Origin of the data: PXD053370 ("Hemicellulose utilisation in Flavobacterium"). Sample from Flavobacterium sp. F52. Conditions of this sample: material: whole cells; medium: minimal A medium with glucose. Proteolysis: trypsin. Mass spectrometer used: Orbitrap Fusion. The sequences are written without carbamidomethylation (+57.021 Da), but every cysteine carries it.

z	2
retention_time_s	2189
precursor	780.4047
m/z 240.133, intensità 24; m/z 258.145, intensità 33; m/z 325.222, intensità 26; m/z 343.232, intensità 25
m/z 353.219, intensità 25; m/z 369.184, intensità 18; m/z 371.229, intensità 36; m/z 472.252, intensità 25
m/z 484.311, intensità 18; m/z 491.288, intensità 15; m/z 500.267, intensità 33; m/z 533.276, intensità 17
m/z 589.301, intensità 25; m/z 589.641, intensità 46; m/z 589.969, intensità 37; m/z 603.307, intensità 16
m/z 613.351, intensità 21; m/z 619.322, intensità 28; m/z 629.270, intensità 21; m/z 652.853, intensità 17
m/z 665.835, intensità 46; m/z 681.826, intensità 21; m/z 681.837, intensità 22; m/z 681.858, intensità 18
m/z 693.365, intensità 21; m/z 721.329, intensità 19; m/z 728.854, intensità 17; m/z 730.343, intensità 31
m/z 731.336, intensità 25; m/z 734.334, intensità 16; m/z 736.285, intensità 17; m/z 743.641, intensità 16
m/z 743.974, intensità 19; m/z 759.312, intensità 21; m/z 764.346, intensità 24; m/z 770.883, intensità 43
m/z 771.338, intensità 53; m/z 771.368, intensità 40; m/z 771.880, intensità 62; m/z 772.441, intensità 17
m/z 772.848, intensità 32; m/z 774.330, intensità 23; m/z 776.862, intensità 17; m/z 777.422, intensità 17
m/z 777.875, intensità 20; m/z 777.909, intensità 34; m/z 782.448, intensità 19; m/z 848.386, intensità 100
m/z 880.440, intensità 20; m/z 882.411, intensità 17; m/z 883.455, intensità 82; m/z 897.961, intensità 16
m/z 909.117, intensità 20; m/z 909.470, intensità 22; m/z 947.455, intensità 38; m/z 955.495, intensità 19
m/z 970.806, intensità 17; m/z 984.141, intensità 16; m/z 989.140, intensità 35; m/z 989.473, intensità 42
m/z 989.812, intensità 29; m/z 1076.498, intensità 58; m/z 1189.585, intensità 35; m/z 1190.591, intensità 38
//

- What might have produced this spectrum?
  VGTIIEVNDFPEAR
Estimated confidence: high

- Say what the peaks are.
  472.252: y4
619.322: y5
734.334: y6
848.386: y7
947.455: y8
1076.498: y9
1189.585: y10
258.145: b3
371.229: b4
484.311: b5
613.351: b6
693.365: y12-H2O++
240.133: b3-H2O
353.219: b4-H2O
343.232: a4
771.880: parent-NH3++
1190.591: y10 isotope

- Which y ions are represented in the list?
  y4, y5, y6, y7, y8, y9 and y10.

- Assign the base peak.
  The ion observed at m/z 848.386 is y7. It represents the last 7 residues (NDFPEAR), charge 1+.

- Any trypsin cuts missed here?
  Missed cleavages: none.

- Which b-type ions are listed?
  b3, b4, b5 and b6.